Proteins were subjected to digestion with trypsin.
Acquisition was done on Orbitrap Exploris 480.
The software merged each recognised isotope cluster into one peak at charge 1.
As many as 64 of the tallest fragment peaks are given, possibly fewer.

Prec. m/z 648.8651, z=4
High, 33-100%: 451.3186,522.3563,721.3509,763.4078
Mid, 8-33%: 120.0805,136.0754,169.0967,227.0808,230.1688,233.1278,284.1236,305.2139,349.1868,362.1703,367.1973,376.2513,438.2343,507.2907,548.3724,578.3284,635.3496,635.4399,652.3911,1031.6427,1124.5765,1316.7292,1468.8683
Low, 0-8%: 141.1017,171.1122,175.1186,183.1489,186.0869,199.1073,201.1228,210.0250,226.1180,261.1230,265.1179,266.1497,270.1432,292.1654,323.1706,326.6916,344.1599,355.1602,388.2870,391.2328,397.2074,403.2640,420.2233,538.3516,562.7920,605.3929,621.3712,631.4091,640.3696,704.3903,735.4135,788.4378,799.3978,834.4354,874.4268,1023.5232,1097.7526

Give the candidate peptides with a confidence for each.
(tmtpro)-AMAGQPYTPPATAPADILAK(tmtpro) [99%]

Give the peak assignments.
immonium Y 136.0754 | internal PA-28 141.1017 | internal PA 169.0967 | internal TP-28 171.1122 | internal GQ 186.0869 | internal TP 199.1073 | internal QP 226.1180 | internal PY-28 233.1278 | internal PY 261.1230 | internal YT 265.1179 | internal PPA 266.1497 | internal PAT 270.1432 | internal PAD 284.1236 | whole tag 305.2139 | internal PYT-18 344.1599 | internal APAD 355.1602 | internal PYT 362.1703 | internal TPPA 367.1973 | b1 376.2513 | internal PADI 397.2074 | internal PPATA 438.2343 | y1 451.3186 | b2 507.2907 | y2 522.3563 | b3 578.3284 | b4 635.3496 | y3 635.4399 | a5 735.4135 | b5 763.4078 | b7 1023.5232 | y7 1031.6427 | b8 1124.5765 | y12 1468.8683

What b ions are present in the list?
b1, b2, b3, b4, b5, b7 and b8.

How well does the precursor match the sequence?
With a calculated m/z of 648.8642, the error comes to +1.3 ppm.

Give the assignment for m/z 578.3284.
The ion observed at m/z 578.3284 is b3. It represents the first 3 residues (AMA), charge 1+.